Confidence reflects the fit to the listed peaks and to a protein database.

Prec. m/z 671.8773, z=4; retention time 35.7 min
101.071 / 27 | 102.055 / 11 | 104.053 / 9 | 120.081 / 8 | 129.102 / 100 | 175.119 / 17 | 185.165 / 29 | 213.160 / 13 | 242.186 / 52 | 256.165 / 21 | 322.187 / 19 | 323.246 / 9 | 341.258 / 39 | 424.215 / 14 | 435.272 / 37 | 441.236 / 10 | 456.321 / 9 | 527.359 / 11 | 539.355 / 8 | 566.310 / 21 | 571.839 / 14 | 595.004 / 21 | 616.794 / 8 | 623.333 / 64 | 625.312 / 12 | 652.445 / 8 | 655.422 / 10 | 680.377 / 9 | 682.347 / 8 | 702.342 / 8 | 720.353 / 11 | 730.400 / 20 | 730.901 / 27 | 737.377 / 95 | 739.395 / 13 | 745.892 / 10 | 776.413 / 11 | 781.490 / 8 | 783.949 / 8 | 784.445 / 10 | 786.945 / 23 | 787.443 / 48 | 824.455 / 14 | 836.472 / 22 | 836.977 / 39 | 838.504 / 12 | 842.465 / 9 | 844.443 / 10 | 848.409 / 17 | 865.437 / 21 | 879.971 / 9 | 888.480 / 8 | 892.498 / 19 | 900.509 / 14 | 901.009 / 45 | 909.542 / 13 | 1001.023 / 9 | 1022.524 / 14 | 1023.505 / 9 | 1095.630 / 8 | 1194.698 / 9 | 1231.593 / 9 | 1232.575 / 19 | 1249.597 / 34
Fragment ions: 175.119 = y1 | 322.187 = y2 | 435.272 = y3 | 566.310 = y4 | 623.333 = y5 | 737.377 = y6 | 865.437 = y7 | 1023.505 = y9 | 1249.597 = y11 | 625.312 = y11²⁺ | 745.892 = y13²⁺ | 888.480 = y16²⁺ | 242.186 = b2 | 341.258 = b3 | 539.355 = b5 | 652.445 = b6 | 781.490 = b7 | 838.504 = b8 | 909.542 = b9 | 1194.698 = b12 | 720.353 = y6-NH3 | 848.409 = y7-NH3 | 1231.593 = y11-H2O | 1232.575 = y11-NH3 | 616.794 = y11-NH3²⁺ | 844.443 = y15-NH3²⁺ | 879.971 = y16-NH3²⁺ | 323.246 = b3-H2O | 441.236 = int(PTLE) | 456.321 = int(TIKL) | 101.071 = imm(Q) | 102.055 = imm(E) | 104.053 = imm(M) | 120.081 = imm(F)
Top hit: LKVPTLEGAATIKLPEGTQNGMIFR 99%
PTMs: none; Calculated mass: 2683.4731 Da; Error: +2.6 ppm; Bonds covered: 17 of 24; Species: Akkermansia muciniphila; Precursor neutral mass: 2683.480 Da; Residues the ladder does not order: L1-K2, P4-T5, A10-I12, K13-L14, P15-E16, G17-T18

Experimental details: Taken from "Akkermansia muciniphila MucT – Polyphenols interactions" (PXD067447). The sample under study is from Akkermansia muciniphila ATCC BAA-835. Sample details: strain: MucT (ATCC BAA-835); material: cells; medium: basal medium; treatment: vehicle control; time: 21 h. Cleaved with trypsin. The fragmentation method was HCD, and the measurements were made on Orbitrap Exploris 480.